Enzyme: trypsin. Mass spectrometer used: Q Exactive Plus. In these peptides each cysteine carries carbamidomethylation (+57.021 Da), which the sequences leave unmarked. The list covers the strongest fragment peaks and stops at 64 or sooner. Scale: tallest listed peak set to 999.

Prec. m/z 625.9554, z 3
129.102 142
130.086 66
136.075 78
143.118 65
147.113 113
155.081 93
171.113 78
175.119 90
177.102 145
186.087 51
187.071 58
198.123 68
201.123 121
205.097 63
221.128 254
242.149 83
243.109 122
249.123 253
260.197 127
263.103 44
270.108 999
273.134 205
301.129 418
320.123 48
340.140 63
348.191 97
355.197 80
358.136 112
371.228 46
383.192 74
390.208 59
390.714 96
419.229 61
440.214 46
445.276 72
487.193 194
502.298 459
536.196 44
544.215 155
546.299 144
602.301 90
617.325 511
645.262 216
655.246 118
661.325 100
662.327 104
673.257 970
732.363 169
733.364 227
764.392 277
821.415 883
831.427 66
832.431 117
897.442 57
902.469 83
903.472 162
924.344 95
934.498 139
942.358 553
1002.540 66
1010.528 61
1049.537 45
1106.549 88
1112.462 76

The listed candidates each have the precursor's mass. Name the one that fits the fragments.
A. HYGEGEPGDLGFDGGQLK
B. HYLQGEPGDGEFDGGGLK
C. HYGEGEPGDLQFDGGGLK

HYGEGEPGDLGFDGGQLK, choice A. Count of matched b and y ions: 16 for A, 5 for B and 13 for C.

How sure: firm, 99%
Annotation:
y1-H2O: 129.102
y1-NH3: 130.086
imm. Y: 136.075
internal LG-CO: 143.118
y1: 147.113
internal PG: 155.081
internal LG: 171.113
internal GF-CO: 177.102
internal GQ: 186.087
internal GE: 187.071
internal GF: 205.097
internal QL: 242.149
internal GGQ: 243.109
y2: 260.197
internal FD: 263.103
internal PGD: 270.108
a2: 273.134
b2: 301.129
internal GFD: 320.123
b3-H2O: 340.140
internal DGGQ: 358.136
y3-NH3: 371.228
internal PGDL: 383.192
internal PGDLG: 440.214
y4: 445.276
b4: 487.193
y5: 502.298
b5: 544.215
y12++: 602.301
y6: 617.325
a6: 645.262
b6-H2O: 655.246
b6: 673.257
y7: 764.392
y8: 821.415
b9-H2O: 924.344
y9: 934.498
b9: 942.358
y11: 1106.549
b11: 1112.462